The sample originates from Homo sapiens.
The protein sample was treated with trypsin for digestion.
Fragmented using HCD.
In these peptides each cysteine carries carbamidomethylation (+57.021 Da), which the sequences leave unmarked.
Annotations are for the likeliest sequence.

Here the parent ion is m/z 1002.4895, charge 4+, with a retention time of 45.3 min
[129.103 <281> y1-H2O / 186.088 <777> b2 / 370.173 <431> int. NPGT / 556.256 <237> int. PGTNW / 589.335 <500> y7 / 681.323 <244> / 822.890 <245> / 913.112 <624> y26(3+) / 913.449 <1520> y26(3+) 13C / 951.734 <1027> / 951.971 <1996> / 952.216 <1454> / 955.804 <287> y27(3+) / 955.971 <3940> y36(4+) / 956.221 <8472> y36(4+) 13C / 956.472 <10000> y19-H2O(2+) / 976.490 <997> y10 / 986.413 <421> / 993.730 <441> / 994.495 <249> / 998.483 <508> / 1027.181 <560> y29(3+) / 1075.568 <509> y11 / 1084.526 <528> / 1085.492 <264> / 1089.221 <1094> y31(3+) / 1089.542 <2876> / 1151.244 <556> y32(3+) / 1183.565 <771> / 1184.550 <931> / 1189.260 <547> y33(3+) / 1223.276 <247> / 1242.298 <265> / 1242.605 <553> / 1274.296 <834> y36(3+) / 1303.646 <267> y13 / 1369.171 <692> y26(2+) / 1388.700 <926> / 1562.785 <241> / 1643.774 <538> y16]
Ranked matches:
1. ANPGTNWGETLKPGPQQNWASKPQDNNVSNWGGAASVK picked at isotope +1 (favoured, 70%)
2. ANPGTN[Deamidated]WGETLKPGPQQNWASKPQDNNVSNWGGAASVK (outside chance, 10%)
3. another sequence or form (outside chance, 20%)